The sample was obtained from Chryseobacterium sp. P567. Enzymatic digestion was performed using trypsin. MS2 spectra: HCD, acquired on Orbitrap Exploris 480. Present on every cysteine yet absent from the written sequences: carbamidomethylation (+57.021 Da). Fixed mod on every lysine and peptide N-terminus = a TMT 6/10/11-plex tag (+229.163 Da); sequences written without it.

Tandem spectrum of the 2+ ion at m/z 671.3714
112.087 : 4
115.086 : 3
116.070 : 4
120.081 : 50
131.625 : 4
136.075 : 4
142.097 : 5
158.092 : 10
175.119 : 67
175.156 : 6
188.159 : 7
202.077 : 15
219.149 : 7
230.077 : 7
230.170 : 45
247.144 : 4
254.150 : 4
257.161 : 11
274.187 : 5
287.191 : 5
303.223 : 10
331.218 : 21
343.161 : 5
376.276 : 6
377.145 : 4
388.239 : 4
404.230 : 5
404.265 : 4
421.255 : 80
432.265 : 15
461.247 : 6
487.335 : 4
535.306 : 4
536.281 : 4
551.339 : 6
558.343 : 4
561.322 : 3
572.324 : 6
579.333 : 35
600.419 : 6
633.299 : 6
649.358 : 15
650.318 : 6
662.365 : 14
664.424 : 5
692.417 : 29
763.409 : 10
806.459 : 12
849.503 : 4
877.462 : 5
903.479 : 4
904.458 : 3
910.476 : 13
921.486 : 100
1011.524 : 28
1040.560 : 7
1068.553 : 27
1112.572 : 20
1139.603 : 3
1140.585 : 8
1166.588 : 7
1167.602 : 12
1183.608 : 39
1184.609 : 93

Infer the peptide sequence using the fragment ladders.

The precursor is at m/z 671.3714, its charge is 2+, and its neutral mass is 1340.728 Da.

Start at 19.018 (water plus a proton) and follow the y series from the C-terminus:
y1 175.119: +156.101 = R
y2 274.187: +99.068 = V
y3 421.255: +147.068 = F
y4 536.281: +115.026 = D
y5 650.318: +114.037 = N
y6 763.409: +113.091 = L/I
y7 910.476: +147.067 = F
y8 1011.524: +101.048 = T
Intact peptide (MH+) less the final y ion: 330.21 = T with the terminal +229.16

b fragments, read from the N-terminus, starting with one proton (1.007):
b1 331.218: +330.211 = T with the terminal +229.16
b2 432.265: +101.047 = T
b3 579.333: +147.068 = F
b4 692.417: +113.084 = L/I
b5 806.459: +114.042 = N
b6 921.486: +115.027 = D
b7 1068.553: +147.067 = F
Delta mass, final b ion to full peptide (MH+ minus water): 255.17 = a gap (could be R + V, in either order)

Matched peptide: TTFLNDFVR. Calculated mass: 1340.729 Da. Caveat: nothing in these steps tells L from I.

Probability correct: 99%
Fragment matches: 112.087 immonium R-NH3, 120.081 immonium F, 158.092 y1-NH3, 175.119 y1, 219.149 FV-CO internal, 230.077 ND internal, 230.170 intact tag, 247.144 FV internal, 257.161 y2-NH3, 274.187 y2, 303.223 a1, 331.218 b1, 343.161 LND internal, 377.145 NDF internal, 404.230 y3-NH3, 421.255 y3, 432.265 b2, 536.281 y4, 551.339 a3, 561.322 b3-H2O, 579.333 b3, 633.299 y5-NH3, 650.318 y5, 662.365 prec-H2O 2+, 664.424 a4, 692.417 b4, 763.409 y6, 806.459 b5, 903.479 b6-H2O, 904.458 b6-NH3, 910.476 y7, 921.486 b6, 1011.524 y8, 1040.560 a7, 1068.553 b7